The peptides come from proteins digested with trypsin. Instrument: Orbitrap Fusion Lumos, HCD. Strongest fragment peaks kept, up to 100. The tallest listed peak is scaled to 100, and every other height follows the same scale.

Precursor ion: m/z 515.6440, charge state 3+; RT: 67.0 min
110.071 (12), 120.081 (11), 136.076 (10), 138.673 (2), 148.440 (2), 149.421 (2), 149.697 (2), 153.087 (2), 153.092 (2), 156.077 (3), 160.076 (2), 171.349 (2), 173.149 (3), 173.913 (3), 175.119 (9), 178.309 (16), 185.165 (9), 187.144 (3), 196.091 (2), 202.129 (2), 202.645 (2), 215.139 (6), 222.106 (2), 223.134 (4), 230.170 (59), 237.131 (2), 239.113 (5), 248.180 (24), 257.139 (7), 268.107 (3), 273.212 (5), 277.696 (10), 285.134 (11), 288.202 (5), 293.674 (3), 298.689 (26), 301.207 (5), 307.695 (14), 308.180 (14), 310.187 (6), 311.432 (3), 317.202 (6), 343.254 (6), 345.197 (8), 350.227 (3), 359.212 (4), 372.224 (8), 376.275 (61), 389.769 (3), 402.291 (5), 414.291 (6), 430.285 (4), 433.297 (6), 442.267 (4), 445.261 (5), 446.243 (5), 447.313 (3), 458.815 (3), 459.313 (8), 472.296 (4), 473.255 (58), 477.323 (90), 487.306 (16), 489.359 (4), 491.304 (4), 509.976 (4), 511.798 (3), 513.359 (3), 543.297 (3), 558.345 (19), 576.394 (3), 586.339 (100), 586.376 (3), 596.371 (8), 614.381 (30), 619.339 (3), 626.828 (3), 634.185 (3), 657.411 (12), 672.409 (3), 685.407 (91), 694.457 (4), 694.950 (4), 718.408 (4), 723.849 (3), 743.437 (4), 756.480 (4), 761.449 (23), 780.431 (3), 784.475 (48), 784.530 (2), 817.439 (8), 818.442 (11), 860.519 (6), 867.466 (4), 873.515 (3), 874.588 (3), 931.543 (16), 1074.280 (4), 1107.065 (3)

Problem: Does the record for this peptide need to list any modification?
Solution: Affirmative: a TMT 6/10/11-plex tag on the N-terminus and a TMT 6/10/11-plex tag on K9.

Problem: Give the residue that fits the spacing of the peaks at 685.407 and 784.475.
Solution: The gap is 99.068, which matches valine (V), residue mass 99.068.

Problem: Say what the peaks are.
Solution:
* 110.071 = Imm-H
* 120.081 = Imm-F
* 230.170 = cleaved tag
* 239.113 = internal-HT
* 257.139 = internal-FH-28
* 285.134 = internal-FH
* 298.689 = y3-18^2
* 307.695 = y3^2
* 317.202 = a1
* 345.197 = b1
* 372.224 = y4-18^2
* 376.275 = y1
* 445.261 = a2
* 459.313 = y2-18
* 473.255 = b2
* 477.323 = y2
* 558.345 = a3
* 586.339 = b3
* 596.371 = y3-18
* 614.381 = y3
* 657.411 = a4
* 685.407 = b4
* 743.437 = y4-18
* 756.480 = a5
* 761.449 = y4
* 784.475 = b5
* 860.519 = y5
* 931.543 = b6

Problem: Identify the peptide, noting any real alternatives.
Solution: (+229.16)-DQLVVFHTK(+229.16)
Confidence in the match: almost certain

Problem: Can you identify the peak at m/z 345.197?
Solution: At m/z 345.197: b1, corresponding to the first residue (D), charge 1+.